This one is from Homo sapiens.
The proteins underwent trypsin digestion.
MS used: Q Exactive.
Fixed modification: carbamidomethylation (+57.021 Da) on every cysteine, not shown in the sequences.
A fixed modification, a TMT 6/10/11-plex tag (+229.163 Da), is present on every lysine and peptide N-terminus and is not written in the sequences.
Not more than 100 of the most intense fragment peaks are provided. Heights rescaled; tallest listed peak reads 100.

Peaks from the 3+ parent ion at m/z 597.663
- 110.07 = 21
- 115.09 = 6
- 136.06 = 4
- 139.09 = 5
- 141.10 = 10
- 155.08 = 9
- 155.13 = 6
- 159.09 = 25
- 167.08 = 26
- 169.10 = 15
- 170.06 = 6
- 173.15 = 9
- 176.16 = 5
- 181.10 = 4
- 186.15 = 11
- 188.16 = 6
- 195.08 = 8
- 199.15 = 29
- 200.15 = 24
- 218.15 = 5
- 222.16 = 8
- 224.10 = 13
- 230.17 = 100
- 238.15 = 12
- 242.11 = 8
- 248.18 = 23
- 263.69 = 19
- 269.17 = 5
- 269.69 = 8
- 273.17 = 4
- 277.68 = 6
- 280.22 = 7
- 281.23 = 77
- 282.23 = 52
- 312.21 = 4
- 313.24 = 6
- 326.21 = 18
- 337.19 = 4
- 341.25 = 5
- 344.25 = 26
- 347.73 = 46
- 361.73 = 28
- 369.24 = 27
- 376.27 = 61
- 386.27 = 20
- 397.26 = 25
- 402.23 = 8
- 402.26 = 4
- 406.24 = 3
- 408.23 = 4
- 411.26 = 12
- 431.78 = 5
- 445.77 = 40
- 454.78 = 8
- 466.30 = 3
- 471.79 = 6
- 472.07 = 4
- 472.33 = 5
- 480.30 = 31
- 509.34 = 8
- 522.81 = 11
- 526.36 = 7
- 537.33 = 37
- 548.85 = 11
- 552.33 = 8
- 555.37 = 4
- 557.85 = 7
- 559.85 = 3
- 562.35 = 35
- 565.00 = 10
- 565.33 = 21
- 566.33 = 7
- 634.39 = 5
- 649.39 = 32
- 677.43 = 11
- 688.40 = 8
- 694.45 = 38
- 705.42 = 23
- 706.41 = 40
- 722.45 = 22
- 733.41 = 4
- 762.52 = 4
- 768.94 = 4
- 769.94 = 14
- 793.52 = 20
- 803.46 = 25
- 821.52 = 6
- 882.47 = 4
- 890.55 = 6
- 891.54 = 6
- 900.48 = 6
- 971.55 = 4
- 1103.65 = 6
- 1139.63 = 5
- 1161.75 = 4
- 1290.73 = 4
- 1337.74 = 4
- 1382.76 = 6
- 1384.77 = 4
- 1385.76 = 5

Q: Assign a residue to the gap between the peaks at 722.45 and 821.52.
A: The interval measures 99.07 and matches valine (V), residue mass 99.07.

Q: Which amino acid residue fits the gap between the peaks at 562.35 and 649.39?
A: gap=87.04; residue=serine (S); residue mass=87.03

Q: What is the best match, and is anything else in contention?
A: RPAPAVS[Phospho]PGSWK
ID confidence: very strong, 99%

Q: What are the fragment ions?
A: 376.27 is y1, 562.35 is y2, 649.39 is y3, 706.41 is y4, 803.46 is y5, 402.23 is y5^2, 386.27 is b1, 277.68 is b3^2, 326.21 is b4^2, 722.45 is b5, 361.73 is b5^2, 821.52 is b6, 411.26 is b6^2, 273.17 is y2-17^2, 688.40 is y4-18, 971.55 is y7-98, 1139.63 is y9-98, 466.30 is b2-17, 537.33 is b3-17, 269.17 is b3-17^2, 634.39 is b4-17, 705.42 is b5-17, 402.26 is b6-18^2, 890.55 is b7-98, 445.77 is b7-98^2, 522.81 is b9-98^2, 566.33 is b10-98^2, 526.36 is a3, 694.45 is a5, 793.52 is a6, 565.00 is parent-98^3, 224.10 is internal PGS-18, 242.11 is internal PGS, 337.19 is internal PAPA, 159.09 is immonium W, 230.17 is whole tag